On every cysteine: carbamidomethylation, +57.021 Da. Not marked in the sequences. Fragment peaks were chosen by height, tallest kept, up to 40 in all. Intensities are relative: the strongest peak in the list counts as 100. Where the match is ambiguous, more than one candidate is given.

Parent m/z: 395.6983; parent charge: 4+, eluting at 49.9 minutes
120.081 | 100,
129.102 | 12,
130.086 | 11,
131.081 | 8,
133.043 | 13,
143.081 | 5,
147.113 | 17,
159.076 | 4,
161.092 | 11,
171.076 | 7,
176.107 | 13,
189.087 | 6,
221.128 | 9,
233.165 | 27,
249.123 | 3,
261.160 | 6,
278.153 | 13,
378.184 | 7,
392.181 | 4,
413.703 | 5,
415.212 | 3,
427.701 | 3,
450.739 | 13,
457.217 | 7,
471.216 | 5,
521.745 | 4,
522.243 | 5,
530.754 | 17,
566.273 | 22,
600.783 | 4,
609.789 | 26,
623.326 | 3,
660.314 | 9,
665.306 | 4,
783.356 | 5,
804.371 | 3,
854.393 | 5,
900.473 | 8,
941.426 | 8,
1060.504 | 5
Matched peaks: y1 (147.113), y2 (278.153), y3 (415.212), y7 (900.473), y7²⁺ (450.739), y8 (1060.504), y8²⁺ (530.754), y9²⁺ (566.273), y10²⁺ (609.789), y11²⁺ (660.314), b2 (261.160), y1-H2O (129.102), y1-NH3 (130.086), y8-H2O²⁺ (521.745), y8-NH3²⁺ (522.243), y10-H2O²⁺ (600.783), a2 (233.165), internal-SA-CO (131.081), internal-SA (159.076), internal-TS-CO (161.092), internal-TS-H2O (171.076), internal-TS (189.087), internal-FT-CO (221.128), internal-FT (249.123), immonium F (120.081), immonium C(cam) (133.043)
Top candidate: LFTSACSLREHMK
Assignment confidence: 0.99
Molecular formula: C67H110N20O20S2; Mass error: -0.4 ppm; Matched intensity: 82%; Cleavages seen: 8 of 12; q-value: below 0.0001; Protein: Zinc finger protein Xfin-like (LOC113502147, A0A7E5WG01); Protein positions: 1614-1626; Residues the ladder does not order: L1-F2, S7-E10

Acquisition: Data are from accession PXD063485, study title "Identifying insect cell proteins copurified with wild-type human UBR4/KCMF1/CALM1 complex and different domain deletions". Species of origin: Trichoplusia ni. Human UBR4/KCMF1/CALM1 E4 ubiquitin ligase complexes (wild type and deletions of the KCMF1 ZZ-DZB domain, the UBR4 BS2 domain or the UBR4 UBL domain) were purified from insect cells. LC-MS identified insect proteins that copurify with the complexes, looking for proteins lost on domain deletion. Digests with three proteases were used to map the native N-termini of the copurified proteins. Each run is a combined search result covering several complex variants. The digesting enzyme was trypsin. The mass spectrometer used was Orbitrap Exploris 480, with HCD as the fragmentation method.